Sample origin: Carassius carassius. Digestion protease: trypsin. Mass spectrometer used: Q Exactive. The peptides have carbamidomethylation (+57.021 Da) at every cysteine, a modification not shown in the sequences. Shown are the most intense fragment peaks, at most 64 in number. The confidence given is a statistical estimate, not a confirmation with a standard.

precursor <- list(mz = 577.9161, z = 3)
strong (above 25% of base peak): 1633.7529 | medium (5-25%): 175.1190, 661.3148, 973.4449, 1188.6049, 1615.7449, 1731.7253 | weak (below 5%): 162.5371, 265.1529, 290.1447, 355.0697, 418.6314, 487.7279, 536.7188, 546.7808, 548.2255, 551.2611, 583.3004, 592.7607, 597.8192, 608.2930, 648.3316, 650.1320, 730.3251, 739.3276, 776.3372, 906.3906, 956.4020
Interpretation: RRFS(+79.97)AEEDLEEDR
Estimated confidence: near certain
Next best: n/a
Formula: C67H107N22O30P
Calculated mass: 1730.7261 Da
Precursor error: +0.2 ppm
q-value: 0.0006
Precursor neutral mass: 1730.726 Da
Identified fragments: 175.1190: y1 | 290.1447: y2 | 548.2255: y4 | 661.3148: y5 | 776.3372: y6 | 956.4020: b7 | 592.7607: b9²⁺ | 739.3276: y12-H3PO4²⁺ | 265.1529: b4-H3PO4²⁺ | 973.4449: b8-H3PO4 | 608.2930: b10-H3PO4²⁺ | 730.3251: b12-H3PO4²⁺ | 1731.7253: parent